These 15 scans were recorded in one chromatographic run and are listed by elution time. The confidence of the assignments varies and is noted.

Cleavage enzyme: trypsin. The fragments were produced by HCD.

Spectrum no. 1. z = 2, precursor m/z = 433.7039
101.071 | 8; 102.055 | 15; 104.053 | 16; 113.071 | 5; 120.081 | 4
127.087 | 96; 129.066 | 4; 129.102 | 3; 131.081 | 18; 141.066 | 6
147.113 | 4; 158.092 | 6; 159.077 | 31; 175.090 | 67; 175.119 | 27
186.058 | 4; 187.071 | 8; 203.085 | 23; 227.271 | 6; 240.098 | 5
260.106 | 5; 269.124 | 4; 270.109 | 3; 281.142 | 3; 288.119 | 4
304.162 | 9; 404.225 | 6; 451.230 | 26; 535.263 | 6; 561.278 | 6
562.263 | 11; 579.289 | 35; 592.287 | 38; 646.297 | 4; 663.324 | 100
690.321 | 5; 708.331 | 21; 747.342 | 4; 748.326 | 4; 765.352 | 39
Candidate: TGEQFER (confident, 99%)
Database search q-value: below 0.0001
Order not fixed by the main ion series: none
Fragment assignments: {"765.35": "y6", "579.29": "y4", "159.08": "b2", "175.12": "y1", "451.23": "y3", "708.33": "y5", "131.08": "a2", "102.06": "immonium E", "562.26": "y4-NH3", "304.16": "y2", "101.07": "immonium Q", "141.07": "b2-H2O", "158.09": "y1-NH3", "561.28": "y4-H2O", "690.32": "y5-H2O", "288.12": "b3", "748.33": "y6-NH3", "747.34": "y6-H2O", "120.08": "immonium F", "281.14": "y4-H2O++", "270.11": "b3-H2O"}

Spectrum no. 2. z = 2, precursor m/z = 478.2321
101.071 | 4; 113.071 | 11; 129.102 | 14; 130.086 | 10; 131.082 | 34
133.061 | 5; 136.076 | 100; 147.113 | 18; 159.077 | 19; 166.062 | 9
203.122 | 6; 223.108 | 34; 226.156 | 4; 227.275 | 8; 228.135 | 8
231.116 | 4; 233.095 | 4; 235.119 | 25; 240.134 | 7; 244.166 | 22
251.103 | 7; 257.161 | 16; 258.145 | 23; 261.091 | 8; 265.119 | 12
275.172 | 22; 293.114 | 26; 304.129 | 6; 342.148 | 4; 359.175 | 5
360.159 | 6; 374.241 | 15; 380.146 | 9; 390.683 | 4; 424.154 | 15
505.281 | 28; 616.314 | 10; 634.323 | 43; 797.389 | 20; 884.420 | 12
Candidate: ASYEMVQK (confident, 99%)
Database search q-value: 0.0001
Order not fixed by the main ion series: none
Fragment assignments: {"136.08": "immonium Y", "634.32": "y5", "223.11": "int(SY-CO)", "131.08": "a2", "505.28": "y4", "293.11": "int(YE)", "258.15": "y2-NH3", "275.17": "y2", "797.39": "y6", "159.08": "b2", "147.11": "y1", "257.16": "y2-H2O", "374.24": "y3", "424.15": "int(YEM)", "129.10": "y1-H2O", "265.12": "int(YE-CO)", "884.42": "y7", "130.09": "y1-NH3", "616.31": "y5-H2O", "380.15": "int(SYE)", "228.14": "int(VQ)", "261.09": "int(EM)", "251.10": "int(SY)", "360.16": "int(EMV)", "304.13": "b3-H2O", "203.12": "int(MV-CO)", "359.18": "int(MVQ)", "231.12": "int(MV)", "342.15": "int(EMV-H2O)", "101.07": "immonium Q", "233.10": "int(EM-CO)", "390.68": "y6-NH3++"}

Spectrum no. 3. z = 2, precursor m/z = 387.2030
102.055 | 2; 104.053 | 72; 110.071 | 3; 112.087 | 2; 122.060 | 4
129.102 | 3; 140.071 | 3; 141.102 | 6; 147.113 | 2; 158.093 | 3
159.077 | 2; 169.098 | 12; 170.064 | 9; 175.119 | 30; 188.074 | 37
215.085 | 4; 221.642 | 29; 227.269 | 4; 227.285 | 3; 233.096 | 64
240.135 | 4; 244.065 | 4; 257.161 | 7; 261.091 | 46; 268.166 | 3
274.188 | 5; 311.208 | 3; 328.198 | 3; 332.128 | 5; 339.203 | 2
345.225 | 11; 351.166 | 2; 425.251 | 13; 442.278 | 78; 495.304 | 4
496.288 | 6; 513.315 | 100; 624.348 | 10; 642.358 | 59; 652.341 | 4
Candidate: MEAPAVR (confident, 99%)
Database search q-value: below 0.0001
Order not fixed by the main ion series: none
Fragment assignments: {"513.32": "y5", "442.28": "y4", "104.05": "immonium M", "233.10": "a2", "642.36": "y6", "261.09": "b2", "175.12": "y1", "221.64": "y4++", "425.25": "y4-NH3", "169.10": "int(AP)", "345.23": "y3", "624.35": "y6-H2O", "257.16": "y5++", "496.29": "y5-NH3", "141.10": "int(AP-CO)", "274.19": "y2", "332.13": "b3", "240.14": "int(APA)", "328.20": "y3-NH3", "268.17": "int(PAV)", "158.09": "y1-NH3", "102.06": "immonium E", "339.20": "int(APAV)", "112.09": "immonium R-NH3"}

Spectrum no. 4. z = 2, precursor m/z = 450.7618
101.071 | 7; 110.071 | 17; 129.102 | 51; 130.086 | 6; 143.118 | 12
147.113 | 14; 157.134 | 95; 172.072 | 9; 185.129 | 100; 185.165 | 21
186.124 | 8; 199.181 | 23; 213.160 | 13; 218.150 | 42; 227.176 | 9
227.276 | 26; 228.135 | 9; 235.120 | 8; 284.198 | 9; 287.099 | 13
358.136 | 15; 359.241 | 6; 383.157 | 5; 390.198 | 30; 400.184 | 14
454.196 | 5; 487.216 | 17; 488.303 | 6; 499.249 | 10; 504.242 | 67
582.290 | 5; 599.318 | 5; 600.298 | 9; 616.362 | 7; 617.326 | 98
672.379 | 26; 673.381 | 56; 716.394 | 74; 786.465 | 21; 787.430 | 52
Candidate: LAVLNGDAK (confident, 99%)
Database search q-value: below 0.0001
Order not fixed by the main ion series: G6-D7
Fragment assignments: {"185.13": "b2", "617.33": "y6", "157.13": "a2", "716.39": "y7", "504.24": "y5", "787.43": "y8", "129.10": "y1-H2O", "218.15": "y2", "390.20": "y4", "185.17": "int(VL-CO)", "487.22": "y5-NH3", "358.14": "int(NGDA)", "400.18": "int(LNGD)", "147.11": "y1", "213.16": "int(VL)", "287.10": "int(NGD)", "600.30": "y6-NH3", "172.07": "int(NG)", "228.14": "int(LN)", "284.20": "b3", "130.09": "y1-NH3", "599.32": "y6-H2O"}

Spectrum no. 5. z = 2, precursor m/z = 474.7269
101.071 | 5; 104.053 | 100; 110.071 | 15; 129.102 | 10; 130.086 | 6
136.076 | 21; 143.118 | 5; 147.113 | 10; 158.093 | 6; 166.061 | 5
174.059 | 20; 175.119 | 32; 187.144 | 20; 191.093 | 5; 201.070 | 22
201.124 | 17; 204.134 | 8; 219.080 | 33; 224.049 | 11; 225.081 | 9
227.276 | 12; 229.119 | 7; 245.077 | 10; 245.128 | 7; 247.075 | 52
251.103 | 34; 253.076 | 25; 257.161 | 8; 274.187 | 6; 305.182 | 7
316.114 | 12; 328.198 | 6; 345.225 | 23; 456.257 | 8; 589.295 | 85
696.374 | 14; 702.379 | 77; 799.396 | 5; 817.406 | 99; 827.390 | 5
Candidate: MDIDEAVR (tentative, 50%); alternatively MDLDEAVR (tentative, 50%)
Fragment assignments for the first candidate: {"104.05": "immonium M", "817.41": "y7", "589.30": "y5", "702.38": "y6", "247.08": "b2", "219.08": "a2", "175.12": "y1", "345.23": "y3", "201.12": "int(DI-CO)", "316.11": "int(DEA)", "245.08": "int(DE)", "257.16": "y2-NH3", "456.26": "y4-H2O", "229.12": "int(DI)", "158.09": "y1-NH3", "328.20": "y3-NH3", "274.19": "y2", "799.40": "y7-H2O"}

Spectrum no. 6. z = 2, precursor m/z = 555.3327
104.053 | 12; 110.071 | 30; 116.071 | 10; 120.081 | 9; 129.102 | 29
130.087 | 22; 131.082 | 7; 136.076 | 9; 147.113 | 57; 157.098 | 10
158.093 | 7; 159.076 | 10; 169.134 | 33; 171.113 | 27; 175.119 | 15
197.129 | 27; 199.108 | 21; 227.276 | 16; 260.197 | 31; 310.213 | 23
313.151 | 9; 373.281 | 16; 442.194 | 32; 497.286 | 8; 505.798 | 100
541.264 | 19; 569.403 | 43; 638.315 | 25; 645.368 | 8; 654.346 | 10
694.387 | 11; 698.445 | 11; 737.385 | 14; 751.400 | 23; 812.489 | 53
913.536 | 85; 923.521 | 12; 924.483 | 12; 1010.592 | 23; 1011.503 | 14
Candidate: VPTNEPVIIK (confident, 99%)
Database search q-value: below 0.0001
Order not fixed by the main ion series: none
Fragment assignments: {"505.80": "y9++", "913.54": "y8", "147.11": "y1", "812.49": "y7", "569.40": "y5", "169.13": "a2", "442.19": "int(PTNE)", "260.20": "y2", "129.10": "y1-H2O", "197.13": "b2", "171.11": "int(PT-CO)", "638.32": "b6", "310.21": "int(PVI)", "1010.59": "y9", "130.09": "y1-NH3", "199.11": "int(PT)", "541.26": "b5", "373.28": "y3", "737.39": "b7", "698.45": "y6", "313.15": "int(PTN)", "497.29": "y9-NH3++"}

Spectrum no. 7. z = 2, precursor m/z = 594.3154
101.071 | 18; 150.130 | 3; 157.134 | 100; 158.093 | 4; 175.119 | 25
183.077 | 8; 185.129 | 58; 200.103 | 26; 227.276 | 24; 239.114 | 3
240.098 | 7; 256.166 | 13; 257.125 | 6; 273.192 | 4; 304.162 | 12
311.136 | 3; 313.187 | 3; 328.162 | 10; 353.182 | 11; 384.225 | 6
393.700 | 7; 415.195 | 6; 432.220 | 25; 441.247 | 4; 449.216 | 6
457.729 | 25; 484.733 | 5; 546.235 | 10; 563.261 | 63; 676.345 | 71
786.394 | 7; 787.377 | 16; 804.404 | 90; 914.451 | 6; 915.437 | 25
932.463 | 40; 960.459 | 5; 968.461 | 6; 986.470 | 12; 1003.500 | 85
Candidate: ALAQQLMQER (confident, 99%)
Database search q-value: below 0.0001
Order not fixed by the main ion series: A1-L2
Fragment assignments: {"157.13": "a2", "804.40": "y6", "1003.50": "y8", "676.35": "y5", "563.26": "y4", "185.13": "b2", "932.46": "y7", "200.10": "int(AQ)", "915.44": "y7-NH3", "432.22": "y3", "175.12": "y1", "457.73": "y7-H2O++", "101.07": "immonium Q", "787.38": "y6-NH3", "256.17": "b3", "304.16": "y2", "986.47": "y8-NH3", "546.24": "y4-NH3", "328.16": "int(AQQ)", "393.70": "y6-H2O++", "786.39": "y6-H2O", "415.20": "y3-NH3", "914.45": "y7-H2O", "257.13": "int(QQ)", "384.23": "b4", "441.25": "int(LAQQ)", "158.09": "y1-NH3", "313.19": "int(LAQ)"}

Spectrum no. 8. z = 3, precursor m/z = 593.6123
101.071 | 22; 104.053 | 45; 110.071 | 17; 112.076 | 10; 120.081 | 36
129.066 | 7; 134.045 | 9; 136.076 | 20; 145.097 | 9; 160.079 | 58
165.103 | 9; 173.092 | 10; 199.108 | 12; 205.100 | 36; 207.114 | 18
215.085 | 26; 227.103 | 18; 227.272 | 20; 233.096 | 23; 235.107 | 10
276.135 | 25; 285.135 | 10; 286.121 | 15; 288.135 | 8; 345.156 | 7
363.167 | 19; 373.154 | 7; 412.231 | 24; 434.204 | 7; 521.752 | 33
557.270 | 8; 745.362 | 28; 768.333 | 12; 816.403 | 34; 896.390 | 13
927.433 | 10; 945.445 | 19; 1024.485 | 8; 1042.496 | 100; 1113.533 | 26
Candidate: MTASFQAPEAGFEHQK (fairly confident, 90%)
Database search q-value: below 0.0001
Order not fixed by the main ion series: M1-T2, A3-Q6, G11-E13, H14-K16
Fragment assignments: {"1042.50": "y9", "104.05": "immonium M", "120.08": "immonium F", "205.10": "a2", "816.40": "y7", "521.75": "y9++", "745.36": "y6", "215.09": "b2-H2O", "1113.53": "y10", "276.14": "a3", "412.23": "y3", "233.10": "b2", "101.07": "immonium Q", "945.45": "y8", "363.17": "int(SFQ)", "207.11": "int(SF-CO)", "227.10": "int(PE)", "110.07": "immonium H", "286.12": "b3-H2O", "199.11": "int(PE-CO)", "235.11": "int(SF)", "927.43": "y8-H2O", "173.09": "int(TA)", "145.10": "int(TA-CO)", "1024.49": "y9-H2O", "557.27": "y10++", "434.20": "int(ASFQ)", "129.07": "int(AG)", "373.15": "b4-H2O", "345.16": "int(SFQ-H2O)"}

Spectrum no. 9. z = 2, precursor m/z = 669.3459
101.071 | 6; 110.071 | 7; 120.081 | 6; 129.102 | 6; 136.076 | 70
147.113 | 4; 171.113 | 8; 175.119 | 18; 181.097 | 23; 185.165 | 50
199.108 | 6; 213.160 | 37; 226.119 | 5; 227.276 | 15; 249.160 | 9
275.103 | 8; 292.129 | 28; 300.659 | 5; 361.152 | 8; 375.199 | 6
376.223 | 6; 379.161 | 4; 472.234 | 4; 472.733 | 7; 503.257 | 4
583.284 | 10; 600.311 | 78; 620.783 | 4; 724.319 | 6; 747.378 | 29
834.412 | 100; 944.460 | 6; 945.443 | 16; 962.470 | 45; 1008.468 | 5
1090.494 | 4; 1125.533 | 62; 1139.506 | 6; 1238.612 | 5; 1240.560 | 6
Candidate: VLYQSFPQAER (confident, 99%)
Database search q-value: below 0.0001
Order not fixed by the main ion series: A9-E10
Fragment assignments: {"834.41": "y7", "600.31": "y5", "136.08": "immonium Y", "1125.53": "y9", "185.17": "a2", "962.47": "y8", "213.16": "b2", "747.38": "y6", "292.13": "int(YQ)", "175.12": "y1", "945.44": "y8-NH3", "583.28": "y5-NH3", "361.15": "int(YQS-H2O)", "472.73": "y8-H2O++", "944.46": "y8-H2O", "120.08": "immonium F", "376.22": "b3", "375.20": "y3", "101.07": "immonium Q", "300.66": "y5++", "1238.61": "y10", "226.12": "int(PQ)", "379.16": "int(YQS)", "503.26": "y4"}

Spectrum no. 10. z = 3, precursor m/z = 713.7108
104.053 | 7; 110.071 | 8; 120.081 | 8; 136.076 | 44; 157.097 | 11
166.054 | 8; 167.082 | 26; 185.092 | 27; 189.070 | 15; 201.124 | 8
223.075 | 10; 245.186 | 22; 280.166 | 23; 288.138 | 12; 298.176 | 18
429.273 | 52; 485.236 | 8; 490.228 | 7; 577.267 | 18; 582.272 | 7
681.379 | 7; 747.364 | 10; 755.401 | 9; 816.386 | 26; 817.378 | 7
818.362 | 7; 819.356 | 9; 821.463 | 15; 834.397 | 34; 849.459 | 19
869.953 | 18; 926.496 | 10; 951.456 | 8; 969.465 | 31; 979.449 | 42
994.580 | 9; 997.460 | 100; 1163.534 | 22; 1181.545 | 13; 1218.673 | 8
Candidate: MGVITQYQSHTLVQHIQR (fairly confident, 90%)
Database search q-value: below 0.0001
Order not fixed by the main ion series: M1-G2, T5-Q6, Y7-Q8, S9-H10, T11-V13, Q14-R18
Fragment assignments: {"136.08": "immonium Y", "869.95": "y14++", "189.07": "b2", "288.14": "b3", "926.50": "y15++", "994.58": "y8", "755.40": "y12++", "1218.67": "y10", "110.07": "immonium H", "681.38": "y5", "104.05": "immonium M"}

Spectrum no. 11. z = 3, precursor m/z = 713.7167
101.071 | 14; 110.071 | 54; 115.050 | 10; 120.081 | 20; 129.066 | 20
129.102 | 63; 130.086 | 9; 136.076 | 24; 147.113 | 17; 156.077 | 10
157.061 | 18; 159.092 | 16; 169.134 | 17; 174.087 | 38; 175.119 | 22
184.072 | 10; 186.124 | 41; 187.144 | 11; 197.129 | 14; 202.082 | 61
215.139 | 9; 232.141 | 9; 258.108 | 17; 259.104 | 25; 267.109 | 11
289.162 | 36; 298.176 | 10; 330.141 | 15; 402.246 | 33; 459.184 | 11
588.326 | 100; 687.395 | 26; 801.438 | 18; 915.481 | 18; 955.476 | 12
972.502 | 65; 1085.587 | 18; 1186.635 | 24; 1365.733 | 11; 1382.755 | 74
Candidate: NSGAELGKPVTIGNNVWIGGR (confident, 99%)
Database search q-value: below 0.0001
Order not fixed by the main ion series: N1-S2, L6-K8, P9-V10
Fragment assignments: {"588.33": "y5", "1382.76": "y13", "972.50": "y9", "202.08": "b2", "186.12": "int(GK)", "174.09": "a2", "289.16": "y3", "402.25": "y4", "687.40": "y6", "259.10": "b3", "1186.64": "y11", "175.12": "y1", "129.07": "int(GA)", "915.48": "y8", "1085.59": "y10", "801.44": "y7", "169.13": "int(PV-CO)", "258.11": "int(GAE)", "159.09": "immonium W", "330.14": "b4", "101.07": "int(GA-CO)", "197.13": "int(PV)", "955.48": "y9-NH3", "187.14": "int(TI-CO)", "1365.73": "y13-NH3", "459.18": "b5", "298.18": "int(PVT)", "115.05": "int(GG)", "184.07": "b2-H2O", "232.14": "y2", "215.14": "int(TI)"}

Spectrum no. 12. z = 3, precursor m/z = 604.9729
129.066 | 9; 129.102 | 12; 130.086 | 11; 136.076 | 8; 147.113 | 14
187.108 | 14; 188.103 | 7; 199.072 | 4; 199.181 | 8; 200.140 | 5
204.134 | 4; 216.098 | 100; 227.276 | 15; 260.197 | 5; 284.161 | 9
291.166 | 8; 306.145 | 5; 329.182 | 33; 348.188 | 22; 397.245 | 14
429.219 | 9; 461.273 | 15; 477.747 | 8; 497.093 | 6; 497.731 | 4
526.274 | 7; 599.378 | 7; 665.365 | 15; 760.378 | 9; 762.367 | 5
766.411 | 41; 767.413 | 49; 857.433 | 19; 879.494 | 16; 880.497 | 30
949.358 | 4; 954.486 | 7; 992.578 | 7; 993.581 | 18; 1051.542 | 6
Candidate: YSDPSIVPPPPAWQMK (fairly confident, 90%)
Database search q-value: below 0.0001
Order not fixed by the main ion series: Y1-V7, P11-M15
Fragment assignments: {"857.43": "y7", "147.11": "y1", "129.10": "y1-H2O", "130.09": "y1-NH3", "429.22": "y7++", "760.38": "y6", "136.08": "immonium Y", "477.75": "y8++", "954.49": "y8", "526.27": "y9++", "1051.54": "y9", "762.37": "b7"}
Probably co-isolated: TNLITGFLGSGK (2+, m/z 604.34): y2 204.13, b2 216.10, y3 291.17, b3 329.18, y4 348.19, y5 461.27, y7 665.37, y8 766.41, y9 879.49, y10 992.58

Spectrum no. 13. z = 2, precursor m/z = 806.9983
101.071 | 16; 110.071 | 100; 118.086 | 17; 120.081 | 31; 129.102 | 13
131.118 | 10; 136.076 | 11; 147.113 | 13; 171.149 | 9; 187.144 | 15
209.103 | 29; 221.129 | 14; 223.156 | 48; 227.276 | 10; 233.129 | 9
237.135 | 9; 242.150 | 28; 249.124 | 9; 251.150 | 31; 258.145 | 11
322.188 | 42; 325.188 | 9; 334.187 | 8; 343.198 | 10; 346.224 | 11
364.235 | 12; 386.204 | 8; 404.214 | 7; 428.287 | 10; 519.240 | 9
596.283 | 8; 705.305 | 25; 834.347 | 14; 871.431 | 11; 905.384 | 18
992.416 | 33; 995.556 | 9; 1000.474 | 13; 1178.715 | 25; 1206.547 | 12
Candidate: AHLLPLGIEQLPALK (fairly confident, 90%)
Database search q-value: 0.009
Order not fixed by the main ion series: A1-H2, P5-L11, P12-L14
Fragment assignments: {"110.07": "immonium H", "322.19": "b3", "209.10": "b2", "1178.72": "y11", "101.07": "immonium Q", "129.10": "y1-H2O", "147.11": "y1", "364.24": "int(HLL)", "428.29": "y4"}
Probably co-isolated: LQTLGLTQGTVVTISAEGEDEQK (3+, m/z 806.42): b2 242.15, b3 343.20, y3 404.21, y4 519.24, y6 705.31, y7 834.35, y8 905.38, y9 992.42, y11 1206.55

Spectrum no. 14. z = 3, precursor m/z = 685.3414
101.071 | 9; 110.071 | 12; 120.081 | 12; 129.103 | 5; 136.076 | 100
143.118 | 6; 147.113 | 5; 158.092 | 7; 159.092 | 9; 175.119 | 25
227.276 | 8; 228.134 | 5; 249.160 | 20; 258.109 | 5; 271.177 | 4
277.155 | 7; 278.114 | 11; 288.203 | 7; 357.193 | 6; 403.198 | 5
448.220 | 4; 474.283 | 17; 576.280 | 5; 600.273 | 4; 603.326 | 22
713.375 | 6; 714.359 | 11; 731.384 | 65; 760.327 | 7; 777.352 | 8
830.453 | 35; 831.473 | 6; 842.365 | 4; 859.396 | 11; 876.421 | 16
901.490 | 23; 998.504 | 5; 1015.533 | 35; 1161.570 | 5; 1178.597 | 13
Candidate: LYGNQSNVYNAVQEWLR (confident, 99%)
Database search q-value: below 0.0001
Order not fixed by the main ion series: L1-Y2, G3-N4, S6-N7
Fragment assignments: {"136.08": "immonium Y", "731.38": "y5", "830.45": "y6", "1015.53": "y8", "175.12": "y1", "901.49": "y7", "603.33": "y4", "249.16": "a2", "474.28": "y3", "876.42": "b8", "1178.60": "y9", "278.11": "int(YN)", "714.36": "y5-NH3", "859.40": "b8-NH3", "101.07": "immonium Q", "159.09": "immonium W", "777.35": "b7", "760.33": "b7-NH3", "288.20": "y2", "158.09": "y1-NH3", "277.16": "b2", "713.38": "y5-H2O", "357.19": "y5-H2O++", "576.28": "b5", "258.11": "int(QE)", "1161.57": "y9-NH3", "998.50": "y8-NH3", "228.13": "int(VQ)", "448.22": "b4", "271.18": "y2-NH3"}

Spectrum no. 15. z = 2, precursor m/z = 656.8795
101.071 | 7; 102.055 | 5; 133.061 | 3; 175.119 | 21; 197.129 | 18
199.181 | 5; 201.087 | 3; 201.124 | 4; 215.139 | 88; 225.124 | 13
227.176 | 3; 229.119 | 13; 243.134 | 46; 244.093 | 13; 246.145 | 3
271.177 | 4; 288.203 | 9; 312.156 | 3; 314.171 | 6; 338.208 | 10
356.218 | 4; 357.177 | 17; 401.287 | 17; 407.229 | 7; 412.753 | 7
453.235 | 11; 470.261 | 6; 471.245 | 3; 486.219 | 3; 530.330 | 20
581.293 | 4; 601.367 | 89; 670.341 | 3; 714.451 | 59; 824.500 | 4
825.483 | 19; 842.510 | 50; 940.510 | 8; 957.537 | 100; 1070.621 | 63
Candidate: ELLDQIAELLR (confident, 99%)
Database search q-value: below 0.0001
Order not fixed by the main ion series: E1-L2
Fragment assignments: {"957.54": "y8", "601.37": "y5", "215.14": "a2", "1070.62": "y9", "714.45": "y6", "842.51": "y7", "243.13": "b2", "175.12": "y1", "530.33": "y4", "825.48": "y7-NH3", "357.18": "int(LDQ)", "401.29": "y3", "229.12": "int(LD)", "244.09": "int(DQ)", "225.12": "b2-H2O", "453.24": "b4-H2O", "338.21": "b3-H2O", "288.20": "y2", "940.51": "y8-NH3", "412.75": "y7-H2O++", "101.07": "immonium Q", "470.26": "int(LLDQ)", "314.17": "int(IAE)", "199.18": "int(LL-CO)", "102.06": "a1", "271.18": "y2-NH3", "824.50": "y7-H2O", "581.29": "b5-H2O", "201.12": "int(LD-CO)", "356.22": "b3", "227.18": "int(LL)", "471.25": "b4", "201.09": "int(AE)"}